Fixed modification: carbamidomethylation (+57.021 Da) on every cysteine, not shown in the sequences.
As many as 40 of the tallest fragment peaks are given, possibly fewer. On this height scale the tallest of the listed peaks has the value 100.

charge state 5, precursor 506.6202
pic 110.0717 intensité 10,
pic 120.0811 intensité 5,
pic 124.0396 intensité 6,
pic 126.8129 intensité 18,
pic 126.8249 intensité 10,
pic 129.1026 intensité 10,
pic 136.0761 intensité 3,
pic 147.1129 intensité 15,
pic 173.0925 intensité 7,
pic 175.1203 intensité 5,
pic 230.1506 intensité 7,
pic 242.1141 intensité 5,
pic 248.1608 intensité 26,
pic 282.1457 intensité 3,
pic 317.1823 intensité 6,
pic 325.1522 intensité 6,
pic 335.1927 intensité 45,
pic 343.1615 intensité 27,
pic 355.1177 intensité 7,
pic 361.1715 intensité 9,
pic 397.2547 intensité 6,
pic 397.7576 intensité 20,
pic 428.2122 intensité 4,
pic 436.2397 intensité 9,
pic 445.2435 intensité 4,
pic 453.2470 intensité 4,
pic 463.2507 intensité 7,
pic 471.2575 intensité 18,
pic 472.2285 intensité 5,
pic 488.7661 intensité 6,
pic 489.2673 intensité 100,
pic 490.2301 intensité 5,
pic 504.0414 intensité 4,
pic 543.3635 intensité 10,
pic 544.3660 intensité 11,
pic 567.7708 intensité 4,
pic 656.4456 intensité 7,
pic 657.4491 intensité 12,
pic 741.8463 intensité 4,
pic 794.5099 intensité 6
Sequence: GM(+15.99)GGHGYGAGDAGSGFHGGGHFVHMR - low, 60%
Precursor neutral mass: 2528.065 Da
Ion assignments:
110.0717  immonium H
120.0811  immonium F
136.0761  immonium Y
175.1203  y(1)
567.7708  y(10)(2+)
741.8463  y(14)(2+)

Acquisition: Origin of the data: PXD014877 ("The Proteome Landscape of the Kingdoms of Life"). Enzymatic digestion was performed using trypsin. The fragmentation method was HCD, and the measurements were made on Q Exactive.